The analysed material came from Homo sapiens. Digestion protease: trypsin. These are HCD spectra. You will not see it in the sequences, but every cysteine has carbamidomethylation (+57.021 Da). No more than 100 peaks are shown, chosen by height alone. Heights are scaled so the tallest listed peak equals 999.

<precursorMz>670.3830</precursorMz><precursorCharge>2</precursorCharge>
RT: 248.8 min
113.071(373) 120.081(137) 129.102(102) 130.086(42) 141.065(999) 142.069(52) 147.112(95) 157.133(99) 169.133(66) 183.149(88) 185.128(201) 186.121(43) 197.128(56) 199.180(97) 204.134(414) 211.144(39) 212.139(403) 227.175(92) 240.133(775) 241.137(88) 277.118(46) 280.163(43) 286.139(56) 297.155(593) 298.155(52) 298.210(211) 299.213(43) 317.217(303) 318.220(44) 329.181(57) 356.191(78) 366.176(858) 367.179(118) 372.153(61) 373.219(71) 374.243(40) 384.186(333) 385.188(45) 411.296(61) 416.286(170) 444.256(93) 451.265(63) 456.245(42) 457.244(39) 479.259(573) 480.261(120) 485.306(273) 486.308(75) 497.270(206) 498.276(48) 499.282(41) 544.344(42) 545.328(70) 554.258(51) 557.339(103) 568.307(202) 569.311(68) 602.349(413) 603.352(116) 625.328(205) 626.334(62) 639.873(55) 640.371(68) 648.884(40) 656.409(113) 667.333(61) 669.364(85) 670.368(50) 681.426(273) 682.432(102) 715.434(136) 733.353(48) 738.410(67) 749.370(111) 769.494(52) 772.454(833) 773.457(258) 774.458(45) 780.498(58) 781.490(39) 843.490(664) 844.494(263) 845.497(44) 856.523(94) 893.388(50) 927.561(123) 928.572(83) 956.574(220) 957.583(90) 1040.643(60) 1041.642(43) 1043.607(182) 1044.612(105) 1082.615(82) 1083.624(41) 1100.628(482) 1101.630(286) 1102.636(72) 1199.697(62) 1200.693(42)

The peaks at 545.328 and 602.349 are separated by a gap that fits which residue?
The peaks are 57.021 apart, matching glycine (G) with residue mass 57.021.

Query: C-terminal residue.
The residue is lysine (K).

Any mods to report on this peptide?
Yes, this peptide carries carbamylation on the N-terminus.

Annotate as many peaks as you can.
* 147.112 = y1+ +K
* 204.134 = y2+ +G
* 317.217 = y3+ +L
* 416.286 = y4+ +V
* 545.328 = y5+ +E
* 602.349 = y6+ +G
* 715.434 = y7+ +I
* 772.454 = y8+ +G
* 843.490 = y9+ +A
* 956.574 = y10+ +L
* 1043.607 = y11+ +S
* 1100.628 = y12+ +G
* 1199.697 = y13+ +V
* 141.065 = b1+ +(carb)-P
* 240.133 = b2+ +V
* 297.155 = b3+ +G
* 384.186 = b4+ +S
* 497.270 = b5+ +L
* 568.307 = b6+ +A
* 625.328 = b7+ +G
* 738.410 = b8+ +I
* 129.102 = y1-H2O+
* 130.086 = y1-NH3+
* 186.121 = y2-H2O+
* 1082.615 = y12-H2O+
* 366.176 = b4-H2O+
* 479.259 = b5-H2O+
* 113.071 = a1+
* 212.139 = a2+
* 356.191 = a4+
* 157.133 = int LA-CO
* 185.128 = int LA
* 286.139 = int GEV
* 329.181 = int GSLA
* 142.069 = b1+ 13C
* 241.137 = b2+ 13C
* 318.220 = y3+ 13C
* 367.179 = b4-H2O+ 13C
* 385.188 = b4+ 13C
* 480.261 = b5-H2O+ 13C
* 498.276 = b5+ 13C
* 569.311 = b6+ 13C
* 603.352 = y6+ 13C
* 626.334 = b7+ 13C
* 773.457 = y8+ 13C
* 774.458 = y8+ 13C2
* 844.494 = y9+ 13C
* 845.497 = y9+ 13C2
* 957.583 = y10+ 13C
* 1044.612 = y11+ 13C
* 1083.624 = y12-H2O+ 13C
* 1101.630 = y12+ 13C
* 1102.636 = y12+ 13C2
* 1200.693 = y13+ 13C

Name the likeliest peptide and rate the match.
#1 (carb)-PVGSLAGIGEVLGK | secure, 99%

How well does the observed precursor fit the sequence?
That is an error of +0.5 ppm, since the calculated m/z is 670.3826.

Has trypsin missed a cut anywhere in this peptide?
Zero.

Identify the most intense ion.
The annotation at m/z 141.065 is b1+, which stands for the first residue (P), charge 1+.